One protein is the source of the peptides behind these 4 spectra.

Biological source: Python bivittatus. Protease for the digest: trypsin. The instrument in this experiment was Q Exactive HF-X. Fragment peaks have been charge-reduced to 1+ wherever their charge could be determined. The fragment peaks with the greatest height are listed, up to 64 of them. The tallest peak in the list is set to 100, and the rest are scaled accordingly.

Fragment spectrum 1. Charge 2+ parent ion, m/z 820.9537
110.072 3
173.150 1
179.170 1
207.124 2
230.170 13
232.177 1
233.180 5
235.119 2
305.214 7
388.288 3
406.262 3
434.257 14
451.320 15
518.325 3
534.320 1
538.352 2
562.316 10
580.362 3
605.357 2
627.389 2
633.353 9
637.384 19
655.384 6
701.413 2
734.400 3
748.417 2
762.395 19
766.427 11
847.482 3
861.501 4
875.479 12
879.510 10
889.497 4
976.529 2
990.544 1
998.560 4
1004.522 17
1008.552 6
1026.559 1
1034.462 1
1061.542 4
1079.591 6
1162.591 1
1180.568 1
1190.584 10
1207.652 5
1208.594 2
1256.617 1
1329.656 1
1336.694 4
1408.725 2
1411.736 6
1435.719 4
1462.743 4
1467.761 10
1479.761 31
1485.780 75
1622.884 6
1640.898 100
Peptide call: [TMTpro]-EQAELEGEK[TMTpro]
Probability correct: 99%
Ion assignments: 451.320 y1, 580.362 y2, 637.384 y3, 766.427 y4, 879.510 y5, 1008.552 y6, 1079.591 y7, 1207.652 y8, 434.257 b1, 562.316 b2, 633.353 b3, 762.395 b4, 875.479 b5, 1004.522 b6, 1061.542 b7, 1190.584 b8, 748.417 y4-H2O, 861.501 y5-H2O, 990.544 y6-H2O, 406.262 a1, 534.320 a2, 605.357 a3, 734.400 a4, 847.482 a5, 976.529 a6, 1162.591 a8, 1640.898 precursor, 305.214 intact tag

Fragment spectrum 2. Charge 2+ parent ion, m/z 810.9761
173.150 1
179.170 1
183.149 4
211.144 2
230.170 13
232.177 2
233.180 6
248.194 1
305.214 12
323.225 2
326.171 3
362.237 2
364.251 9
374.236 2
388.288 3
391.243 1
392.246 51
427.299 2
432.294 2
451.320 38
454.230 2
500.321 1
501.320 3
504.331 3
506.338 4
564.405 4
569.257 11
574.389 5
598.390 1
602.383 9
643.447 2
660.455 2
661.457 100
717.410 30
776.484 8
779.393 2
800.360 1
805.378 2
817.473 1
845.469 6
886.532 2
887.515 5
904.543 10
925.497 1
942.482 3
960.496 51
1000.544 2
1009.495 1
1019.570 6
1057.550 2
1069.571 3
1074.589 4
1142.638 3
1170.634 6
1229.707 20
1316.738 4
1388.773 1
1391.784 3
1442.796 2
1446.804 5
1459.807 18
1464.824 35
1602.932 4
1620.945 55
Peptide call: [TMTpro]-SPLDQDPIK[TMTpro]
Probability correct: 99%
Ion assignments: 451.320 y1, 564.405 y2, 661.457 y3, 776.484 y4, 904.543 y5, 1019.570 y6, 1229.707 y8, 392.246 b1, 602.383 b3, 717.410 b4, 845.469 b5, 960.496 b6, 1057.550 b7, 1170.634 b8, 643.447 y3-H2O, 886.532 y5-H2O, 887.515 y5-NH3, 942.482 b6-H2O, 364.251 a1, 574.389 a3, 817.473 a5, 1142.638 a8, 1620.945 precursor, 183.149 int. PL-CO, 211.144 int. PL, 326.171 int. PLD, 454.230 int. PLDQ, 569.257 int. PLDQD, 305.214 intact tag

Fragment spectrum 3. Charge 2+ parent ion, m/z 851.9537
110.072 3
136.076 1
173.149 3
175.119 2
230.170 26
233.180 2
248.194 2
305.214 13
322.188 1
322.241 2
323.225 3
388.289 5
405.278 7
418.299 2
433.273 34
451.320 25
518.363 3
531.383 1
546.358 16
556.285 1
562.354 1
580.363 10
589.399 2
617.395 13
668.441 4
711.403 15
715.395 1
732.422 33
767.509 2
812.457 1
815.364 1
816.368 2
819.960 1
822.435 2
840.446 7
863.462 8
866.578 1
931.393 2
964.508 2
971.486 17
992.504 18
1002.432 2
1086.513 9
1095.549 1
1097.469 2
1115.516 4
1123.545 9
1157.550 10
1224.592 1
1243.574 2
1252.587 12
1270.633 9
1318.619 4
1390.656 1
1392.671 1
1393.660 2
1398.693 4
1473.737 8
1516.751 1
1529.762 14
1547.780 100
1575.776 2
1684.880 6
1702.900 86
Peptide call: [TMTpro]-QLADMEMEK[TMTpro]
Probability correct: 99%
Ion assignments: 451.320 y1, 580.363 y2, 711.403 y3, 840.446 y4, 971.486 y5, 1086.513 y6, 1157.550 y7, 1270.633 y8, 433.273 b1, 546.358 b2, 617.395 b3, 732.422 b4, 863.462 b5, 992.504 b6, 1123.545 b7, 1252.587 b8, 562.354 y2-H2O, 822.435 y4-H2O, 715.395 b4-NH3, 405.278 a1, 518.363 a2, 589.399 a3, 964.508 a6, 1095.549 a7, 1224.592 a8, 1702.900 precursor, 305.214 intact tag

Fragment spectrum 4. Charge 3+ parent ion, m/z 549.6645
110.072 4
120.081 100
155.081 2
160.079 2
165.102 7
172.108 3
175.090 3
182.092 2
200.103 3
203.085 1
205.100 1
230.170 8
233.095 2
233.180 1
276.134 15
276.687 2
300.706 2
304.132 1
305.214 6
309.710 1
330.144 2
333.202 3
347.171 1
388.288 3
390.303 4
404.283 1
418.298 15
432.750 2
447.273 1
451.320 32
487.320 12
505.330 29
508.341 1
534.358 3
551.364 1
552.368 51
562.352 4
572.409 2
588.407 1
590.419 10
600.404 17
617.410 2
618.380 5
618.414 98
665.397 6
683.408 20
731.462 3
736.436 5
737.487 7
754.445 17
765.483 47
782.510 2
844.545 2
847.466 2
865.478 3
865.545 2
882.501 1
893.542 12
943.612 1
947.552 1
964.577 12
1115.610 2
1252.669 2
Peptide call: [TMTpro]-ISLFQAMTK[TMTpro]
Probability correct: 99%
Ion assignments: 451.320 y1, 552.368 y2, 276.687 y2++, 683.408 y3, 754.445 y4, 882.501 y5, 418.298 b1, 505.330 b2, 618.414 b3, 765.483 b4, 893.542 b5, 964.577 b6, 534.358 y2-H2O, 665.397 y3-H2O, 333.202 y3-H2O++, 736.436 y4-H2O, 865.478 y5-NH3, 432.750 y5-H2O++, 487.320 b2-H2O, 600.404 b3-H2O, 947.552 b6-NH3, 390.303 a1, 590.419 a3, 737.487 a4, 865.545 a5, 172.108 int. QA-CO, 175.090 int. AM-CO, 200.103 int. QA, 203.085 int. AM, 205.100 int. MT-CO, 233.095 int. MT, 276.134 int. FQ, 304.132 int. AMT, 347.171 int. FQA, 120.081 imm(F), 305.214 intact tag

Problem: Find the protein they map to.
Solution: Plectin isoform X1 (LOC103048428, A0A9F3QTW4).